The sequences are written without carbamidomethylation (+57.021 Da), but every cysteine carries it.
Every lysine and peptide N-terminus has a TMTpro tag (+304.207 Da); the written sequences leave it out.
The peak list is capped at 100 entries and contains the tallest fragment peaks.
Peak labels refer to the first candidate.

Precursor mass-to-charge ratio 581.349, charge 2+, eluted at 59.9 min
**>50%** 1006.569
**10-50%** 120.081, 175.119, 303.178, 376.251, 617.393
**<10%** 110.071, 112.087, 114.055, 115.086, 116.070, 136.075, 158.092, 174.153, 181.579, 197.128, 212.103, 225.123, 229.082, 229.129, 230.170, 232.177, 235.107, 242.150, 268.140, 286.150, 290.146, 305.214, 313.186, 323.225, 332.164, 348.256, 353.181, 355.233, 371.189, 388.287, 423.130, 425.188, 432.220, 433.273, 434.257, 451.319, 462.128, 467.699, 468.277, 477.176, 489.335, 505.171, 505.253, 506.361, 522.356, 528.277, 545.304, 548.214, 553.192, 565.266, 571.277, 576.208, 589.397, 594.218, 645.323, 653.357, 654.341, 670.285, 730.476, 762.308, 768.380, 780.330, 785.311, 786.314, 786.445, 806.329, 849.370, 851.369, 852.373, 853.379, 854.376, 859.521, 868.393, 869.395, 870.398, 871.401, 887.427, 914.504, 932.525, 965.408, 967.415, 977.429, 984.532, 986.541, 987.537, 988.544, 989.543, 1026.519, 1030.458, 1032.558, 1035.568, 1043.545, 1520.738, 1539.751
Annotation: y1 +R 175.12; y3 +GA 303.18; y4 +E 432.22; y5 +L 545.30; y7 +LQ 786.45; b1 +A 376.25; b2 +L 489.34; b3 +Q 617.39; b4 +L 730.48; b5 +E 859.52; y1-NH3 158.09; y2-NH3 229.13; y3-NH3 286.15; y5-NH3 528.28; a1 348.26; a3 589.40; internal QLE-H2O 353.18; internal LQL 355.23; internal QLE 371.19; Imm-R-NH3 112.09; cleaved tag 305.21
Putative peptide: ALQLEGAR (near certain)
Modifications: only the fixed ones
Calculated monoisotopic mass: 1160.6838 Da
Share of listed intensity explained: 24%
Species: Mus musculus
Neutral mass: 1160.683 Da
Stretches of unproven order: G6-A7

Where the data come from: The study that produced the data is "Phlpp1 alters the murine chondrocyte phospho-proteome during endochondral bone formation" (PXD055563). The sample derives from Mus musculus. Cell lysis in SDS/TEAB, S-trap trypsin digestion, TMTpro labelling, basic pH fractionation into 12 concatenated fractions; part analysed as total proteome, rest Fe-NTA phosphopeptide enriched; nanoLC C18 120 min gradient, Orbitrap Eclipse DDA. The sample: material: chondrocytes; extract: total protein (unenriched); fraction: 03. The protein sample was treated with trypsin for digestion.